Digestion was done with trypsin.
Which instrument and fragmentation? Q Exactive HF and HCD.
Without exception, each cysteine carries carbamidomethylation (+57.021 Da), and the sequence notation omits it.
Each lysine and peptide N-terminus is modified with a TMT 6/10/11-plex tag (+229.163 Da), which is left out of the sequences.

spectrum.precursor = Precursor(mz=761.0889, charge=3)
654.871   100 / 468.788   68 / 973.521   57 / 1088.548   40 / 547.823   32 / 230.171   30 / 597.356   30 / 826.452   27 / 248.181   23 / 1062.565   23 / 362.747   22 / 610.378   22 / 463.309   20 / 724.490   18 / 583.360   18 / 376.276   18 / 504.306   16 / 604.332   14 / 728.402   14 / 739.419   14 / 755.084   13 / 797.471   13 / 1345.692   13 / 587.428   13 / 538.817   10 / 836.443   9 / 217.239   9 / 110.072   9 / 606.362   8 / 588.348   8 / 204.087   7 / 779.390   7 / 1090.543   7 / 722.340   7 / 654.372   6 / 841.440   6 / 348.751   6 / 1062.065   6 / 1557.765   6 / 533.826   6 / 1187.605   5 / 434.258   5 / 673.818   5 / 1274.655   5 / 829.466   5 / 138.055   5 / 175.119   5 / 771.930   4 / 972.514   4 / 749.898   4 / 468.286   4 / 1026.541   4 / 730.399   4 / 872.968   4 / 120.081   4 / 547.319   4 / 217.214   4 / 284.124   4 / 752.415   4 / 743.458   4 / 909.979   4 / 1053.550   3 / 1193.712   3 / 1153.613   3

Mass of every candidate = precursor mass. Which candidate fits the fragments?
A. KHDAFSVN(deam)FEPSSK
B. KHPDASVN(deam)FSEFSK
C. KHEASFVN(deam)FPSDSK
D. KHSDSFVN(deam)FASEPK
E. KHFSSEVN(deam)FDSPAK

Candidate B, KHPDASVN(deam)FSEFSK. For the b and y ions, the match counts are 8 for A, 24 for B, 8 for C, 6 for D and 6 for E.

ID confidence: very strong
Identified fragments: 376.276 (y1) | 463.309 (y2) | 610.378 (y3) | 739.419 (y4) | 826.452 (y5) | 973.521 (y6) | 1088.548 (y7) | 1187.605 (y8) | 1274.655 (y9) | 1345.692 (y10) | 1557.765 (y12) | 779.390 (y12^2+) | 587.428 (b1) | 724.490 (b2) | 362.747 (b2^2+) | 468.788 (b4^2+) | 504.306 (b5^2+) | 547.823 (b6^2+) | 1193.712 (b7) | 597.356 (b7^2+) | 654.871 (b8^2+) | 728.402 (b9^2+) | 836.443 (b11^2+) | 909.979 (b12^2+) | 722.340 (y11-NH3^2+) | 538.817 (b6-H2O^2+) | 588.348 (b7-H2O^2+) | 755.084 (p-H2O^3+) | 284.124 (internal PDA) | 110.072 (imm H) | 120.081 (imm F) | 230.171 (cleaved tag)